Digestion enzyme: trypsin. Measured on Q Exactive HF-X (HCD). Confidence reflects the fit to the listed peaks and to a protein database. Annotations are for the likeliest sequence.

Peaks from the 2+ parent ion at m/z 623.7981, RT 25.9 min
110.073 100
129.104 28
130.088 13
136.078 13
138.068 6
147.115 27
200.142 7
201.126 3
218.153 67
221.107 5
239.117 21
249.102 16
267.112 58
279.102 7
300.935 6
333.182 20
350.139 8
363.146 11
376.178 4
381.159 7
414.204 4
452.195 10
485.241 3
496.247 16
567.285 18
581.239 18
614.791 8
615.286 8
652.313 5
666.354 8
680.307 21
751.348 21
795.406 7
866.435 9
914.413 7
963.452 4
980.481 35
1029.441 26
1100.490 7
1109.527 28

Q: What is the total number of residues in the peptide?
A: 11 residues in total.

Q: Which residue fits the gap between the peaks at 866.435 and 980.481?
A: Peak-to-peak difference 114.046; matches asparagine (N), residue mass 114.043.

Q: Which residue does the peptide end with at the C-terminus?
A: Lysine, K.

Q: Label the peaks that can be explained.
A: y1 +K 147.115 | y2 +A 218.153 | y3 +D 333.182 | y4 +Y 496.247 | y5 +A 567.285 | y6 +V 666.354 | y7 +E 795.406 | y8 +A 866.435 | y9 +N 980.481 | y10 +E 1109.527 | b2 +HE 267.112 | b3 +N 381.159 | b4 +A 452.195 | b5 +E 581.239 | b6 +V 680.307 | b7 +A 751.348 | b7²⁺ 376.178 | b8 +Y 914.413 | b9 +D 1029.441 | b10 +A 1100.490 | y1-H2O 129.104 | y1-NH3 130.088 | y2-H2O 200.142 | y2-NH3 201.126 | y9-NH3 963.452 | b2-H2O 249.102 | b3-H2O 363.146 | a2 239.117 | a6 652.313 | precursor-H2O²⁺ 614.791 | precursor-NH3²⁺ 615.286 | int. YD 279.102 | int. AYD 350.139 | int. NAEV 414.204 | imm(H) 110.073 | imm(Y) 136.078

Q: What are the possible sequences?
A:
  HENAEVAYDAK - high, 99%

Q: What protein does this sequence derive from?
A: Bifunctional glyoxylate/hydroxypyruvate reductase B (CNY62_03675, A0A1D2LQ16, Brochothrix thermosphacta), residues 182 to 192 (other genes whose proteins hold it: 1).